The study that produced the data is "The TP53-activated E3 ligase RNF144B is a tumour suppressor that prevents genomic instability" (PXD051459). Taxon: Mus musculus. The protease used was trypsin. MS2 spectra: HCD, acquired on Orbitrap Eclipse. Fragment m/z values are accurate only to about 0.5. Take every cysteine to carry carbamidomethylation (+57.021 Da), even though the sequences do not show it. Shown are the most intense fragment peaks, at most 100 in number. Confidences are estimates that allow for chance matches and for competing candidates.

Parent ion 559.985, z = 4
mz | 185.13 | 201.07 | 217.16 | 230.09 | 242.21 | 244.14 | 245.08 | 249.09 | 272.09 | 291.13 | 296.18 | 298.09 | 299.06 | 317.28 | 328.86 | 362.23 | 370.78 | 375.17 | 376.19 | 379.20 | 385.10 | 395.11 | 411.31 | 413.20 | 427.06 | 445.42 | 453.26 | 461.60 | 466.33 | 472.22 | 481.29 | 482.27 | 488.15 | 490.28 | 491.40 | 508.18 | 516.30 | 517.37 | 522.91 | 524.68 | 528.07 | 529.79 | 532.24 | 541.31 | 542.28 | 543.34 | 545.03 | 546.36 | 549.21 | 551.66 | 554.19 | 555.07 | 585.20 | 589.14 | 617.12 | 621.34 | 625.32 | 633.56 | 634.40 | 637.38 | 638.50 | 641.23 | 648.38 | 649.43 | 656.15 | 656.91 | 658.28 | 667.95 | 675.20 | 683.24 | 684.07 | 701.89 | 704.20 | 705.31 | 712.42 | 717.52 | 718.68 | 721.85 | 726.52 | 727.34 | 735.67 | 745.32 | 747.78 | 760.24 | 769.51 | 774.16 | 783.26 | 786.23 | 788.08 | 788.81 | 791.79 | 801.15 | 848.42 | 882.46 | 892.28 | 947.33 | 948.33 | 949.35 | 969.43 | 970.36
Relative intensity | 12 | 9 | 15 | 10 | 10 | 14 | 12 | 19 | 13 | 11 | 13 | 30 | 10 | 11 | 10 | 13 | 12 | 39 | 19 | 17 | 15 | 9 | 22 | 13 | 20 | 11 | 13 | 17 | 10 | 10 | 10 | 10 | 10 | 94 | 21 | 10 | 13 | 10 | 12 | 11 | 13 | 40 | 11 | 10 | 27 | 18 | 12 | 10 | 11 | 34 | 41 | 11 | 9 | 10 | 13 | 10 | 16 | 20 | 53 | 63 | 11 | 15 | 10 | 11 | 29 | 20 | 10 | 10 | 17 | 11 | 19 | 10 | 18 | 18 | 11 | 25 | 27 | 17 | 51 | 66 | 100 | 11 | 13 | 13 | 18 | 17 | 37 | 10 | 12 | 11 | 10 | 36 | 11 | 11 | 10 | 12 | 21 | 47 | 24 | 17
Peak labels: {"375.17": "y(3)+", "490.28": "y(4)+", "637.38": "y(5)+", "882.46": "y(7)+", "969.43": "y(8)+", "554.19": "y(9)++", "683.24": "y(11)++", "296.18": "b(3)+", "427.06": "b(4)+", "541.31": "b(5)+", "656.15": "b(6)+", "735.67": "b(13)++", "801.15": "b(14)++", "726.52": "b(13)-H2O++ or y(12)++", "491.40": "y(4)+ isotope", "638.50": "y(5)+ isotope", "970.36": "y(8)+ isotope"}
Ranked matches:
#1 ASHMNDESVCHSNMFDSIR [0.99]
Modifications: only the fixed ones | Chemical formula: C89H137N29O33S3 | Calculated mass: 2235.9096 Da | Explained intensity: 31% | Cleavages seen: 12 of 18 | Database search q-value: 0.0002 | Species: Mus musculus | Neutral mass: 2235.911 Da